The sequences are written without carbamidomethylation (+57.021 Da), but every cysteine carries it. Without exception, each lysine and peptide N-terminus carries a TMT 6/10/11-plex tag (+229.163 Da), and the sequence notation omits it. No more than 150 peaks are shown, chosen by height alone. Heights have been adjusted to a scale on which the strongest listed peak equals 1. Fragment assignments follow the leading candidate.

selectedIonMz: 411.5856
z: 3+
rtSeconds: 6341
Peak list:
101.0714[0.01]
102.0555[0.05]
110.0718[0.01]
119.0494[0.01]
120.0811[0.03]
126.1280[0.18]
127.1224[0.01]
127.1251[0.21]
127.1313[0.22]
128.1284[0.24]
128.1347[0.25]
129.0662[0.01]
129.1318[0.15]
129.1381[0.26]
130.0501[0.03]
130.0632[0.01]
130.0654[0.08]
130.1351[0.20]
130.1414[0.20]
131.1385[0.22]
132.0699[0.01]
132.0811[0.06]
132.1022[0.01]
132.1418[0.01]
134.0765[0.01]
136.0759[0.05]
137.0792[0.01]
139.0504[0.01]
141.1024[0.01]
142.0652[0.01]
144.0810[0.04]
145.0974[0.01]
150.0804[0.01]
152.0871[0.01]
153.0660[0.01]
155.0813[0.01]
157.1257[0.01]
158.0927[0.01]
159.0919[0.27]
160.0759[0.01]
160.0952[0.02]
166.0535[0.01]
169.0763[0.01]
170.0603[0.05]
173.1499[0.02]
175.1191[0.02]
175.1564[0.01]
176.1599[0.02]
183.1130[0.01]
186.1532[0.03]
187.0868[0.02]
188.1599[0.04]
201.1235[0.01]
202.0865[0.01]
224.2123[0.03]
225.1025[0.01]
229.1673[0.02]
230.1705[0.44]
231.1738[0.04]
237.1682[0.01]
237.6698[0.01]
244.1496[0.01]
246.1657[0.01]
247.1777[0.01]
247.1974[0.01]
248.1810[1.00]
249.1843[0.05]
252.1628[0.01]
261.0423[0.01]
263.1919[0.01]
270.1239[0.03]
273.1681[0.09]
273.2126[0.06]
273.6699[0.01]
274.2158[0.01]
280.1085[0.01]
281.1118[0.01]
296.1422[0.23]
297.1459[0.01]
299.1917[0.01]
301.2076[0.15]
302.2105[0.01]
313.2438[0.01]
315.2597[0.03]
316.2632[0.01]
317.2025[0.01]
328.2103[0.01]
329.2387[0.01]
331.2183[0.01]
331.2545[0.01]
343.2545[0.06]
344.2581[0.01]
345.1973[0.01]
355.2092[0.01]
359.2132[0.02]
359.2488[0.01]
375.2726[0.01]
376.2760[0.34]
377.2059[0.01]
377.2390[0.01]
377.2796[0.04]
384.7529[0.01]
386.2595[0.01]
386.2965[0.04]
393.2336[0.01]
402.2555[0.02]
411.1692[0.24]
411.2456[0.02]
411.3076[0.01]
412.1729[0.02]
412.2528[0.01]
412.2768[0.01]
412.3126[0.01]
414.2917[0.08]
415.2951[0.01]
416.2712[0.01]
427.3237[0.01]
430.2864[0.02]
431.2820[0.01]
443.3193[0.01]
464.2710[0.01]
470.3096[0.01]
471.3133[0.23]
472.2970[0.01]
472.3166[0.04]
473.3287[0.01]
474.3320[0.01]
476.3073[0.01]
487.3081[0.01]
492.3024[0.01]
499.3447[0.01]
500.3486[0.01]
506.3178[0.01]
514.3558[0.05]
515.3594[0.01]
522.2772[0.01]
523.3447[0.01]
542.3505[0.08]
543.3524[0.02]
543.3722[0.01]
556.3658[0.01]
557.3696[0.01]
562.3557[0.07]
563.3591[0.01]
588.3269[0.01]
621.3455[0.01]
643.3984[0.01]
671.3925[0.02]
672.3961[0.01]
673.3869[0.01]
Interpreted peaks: y1 +K (376.2760), y2 +W (562.3557), b1 +A (301.2076), b2 +I (414.2917), b3 +G (471.3133), b4 +A (542.3505), b5 +E (671.3925), y1-NH3 (359.2488), y2-NH3^2+ (273.1681), y3-H2O (673.3869), a1 (273.2126), a2 (386.2965), a3 (443.3193), a4 (514.3558), a5 (643.3984), imm E (102.0555), imm W (159.0919), intact tag (230.1705), tag reporter (126.1280), tag reporter (127.1224), tag reporter (127.1251), tag reporter (127.1313), tag reporter (128.1284), tag reporter (128.1347), tag reporter (129.1318), tag reporter (129.1381), tag reporter (130.1351), tag reporter (130.1414), tag reporter (131.1385), imm W M+1 (160.0952), intact tag M+1 (231.1738), y2-NH3^2+ M+1 (273.6699), a1 M+1 (274.2158), b1 M+1 (302.2105), y1 M+1 (377.2796), b2 M+1 (415.2951), b3 M+1 (472.3166), a4 M+1 (515.3594), b4 M+1 (543.3524), y2 M+1 (563.3591), b5 M+1 (672.3961)
First choice: AIGAEWK (almost certain, 98%)
Modifications: only the fixed ones; Mass error: +1.6 ppm; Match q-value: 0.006; Observed mass: 1231.735 Da; Order not fixed by the main ion series: none

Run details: Species of origin: Emiliania huxleyi. Digestion was done with trypsin. MS/MS on Q Exactive HF, fragmentation by HCD.